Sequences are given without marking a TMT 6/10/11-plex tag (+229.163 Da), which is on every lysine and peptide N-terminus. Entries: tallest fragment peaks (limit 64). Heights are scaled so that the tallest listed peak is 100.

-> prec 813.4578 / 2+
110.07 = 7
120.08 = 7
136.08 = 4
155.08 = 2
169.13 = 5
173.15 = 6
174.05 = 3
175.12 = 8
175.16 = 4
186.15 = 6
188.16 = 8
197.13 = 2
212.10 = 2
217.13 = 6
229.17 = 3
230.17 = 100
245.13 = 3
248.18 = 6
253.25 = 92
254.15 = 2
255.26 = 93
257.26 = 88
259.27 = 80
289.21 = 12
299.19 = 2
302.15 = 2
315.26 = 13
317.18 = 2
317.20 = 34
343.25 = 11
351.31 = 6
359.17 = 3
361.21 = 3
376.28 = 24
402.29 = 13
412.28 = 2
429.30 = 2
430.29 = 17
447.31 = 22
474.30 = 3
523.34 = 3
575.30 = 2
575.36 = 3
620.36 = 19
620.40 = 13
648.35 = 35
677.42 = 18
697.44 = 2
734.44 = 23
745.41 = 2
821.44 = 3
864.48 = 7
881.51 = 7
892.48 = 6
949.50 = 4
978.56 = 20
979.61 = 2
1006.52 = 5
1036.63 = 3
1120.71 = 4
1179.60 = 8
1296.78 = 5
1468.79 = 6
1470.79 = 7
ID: SLW[+31.9898]PFGGPFK, probability 0.90
PTMs: dioxidation on W3 | Precursor mass error: -0.5 ppm | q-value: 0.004 | From protein: p54 protein (p54, O49927) | Residues: 279-288 | Organism: Pisum sativum | Neutral mass: 1624.901 Da | Order not shown by the fragments: none
Explained peaks:
110.07 = 7 <unassigned>
120.08 = 7 <Imm-F>
136.08 = 4 <unassigned>
155.08 = 2 <unassigned>
169.13 = 5 <unassigned>
173.15 = 6 <unassigned>
174.05 = 3 <unassigned>
175.12 = 8 <unassigned>
175.16 = 4 <unassigned>
186.15 = 6 <unassigned>
188.16 = 8 <unassigned>
197.13 = 2 <unassigned>
212.10 = 2 <int. GGP>
217.13 = 6 <unassigned>
229.17 = 3 <unassigned>
230.17 = 100 <tag ion>
245.13 = 3 <unassigned>
248.18 = 6 <unassigned>
253.25 = 92 <unassigned>
254.15 = 2 <unassigned>
255.26 = 93 <unassigned>
257.26 = 88 <unassigned>
259.27 = 80 <unassigned>
289.21 = 12 <a1>
299.19 = 2 <unassigned>
302.15 = 2 <int. PFG>
315.26 = 13 <unassigned>
317.18 = 2 <unassigned>
317.20 = 34 <b1>
343.25 = 11 <unassigned>
351.31 = 6 <unassigned>
359.17 = 3 <int. PFGG>
361.21 = 3 <unassigned>
376.28 = 24 <y1>
402.29 = 13 <a2>
412.28 = 2 <b2-H2O>
429.30 = 2 <unassigned>
430.29 = 17 <b2>
447.31 = 22 <unassigned>
474.30 = 3 <unassigned>
523.34 = 3 <y2>
575.30 = 2 <unassigned>
575.36 = 3 <unassigned>
620.36 = 19 <a3>
620.40 = 13 <y3>
648.35 = 35 <b3>
677.42 = 18 <y4>
697.44 = 2 <unassigned>
734.44 = 23 <y5>
745.41 = 2 <b4>
821.44 = 3 <unassigned>
864.48 = 7 <y6-NH3>
881.51 = 7 <y6>
892.48 = 6 <b5>
949.50 = 4 <b6>
978.56 = 20 <y7>
979.61 = 2 <unassigned>
1006.52 = 5 <b7>
1036.63 = 3 <unassigned>
1120.71 = 4 <unassigned>
1179.60 = 8 <y8-NH3>
1296.78 = 5 <unassigned>
1468.79 = 6 <unassigned>
1470.79 = 7 <unassigned>

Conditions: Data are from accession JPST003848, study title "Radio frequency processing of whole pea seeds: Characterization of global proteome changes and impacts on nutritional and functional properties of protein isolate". The biological source of the sample is Lathyrus oleraceus subsp. oleraceus. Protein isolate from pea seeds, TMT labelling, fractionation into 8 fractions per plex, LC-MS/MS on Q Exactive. The sample: material: seed protein isolate. Proteolysis: trypsin. Acquisition was done on Q Exactive.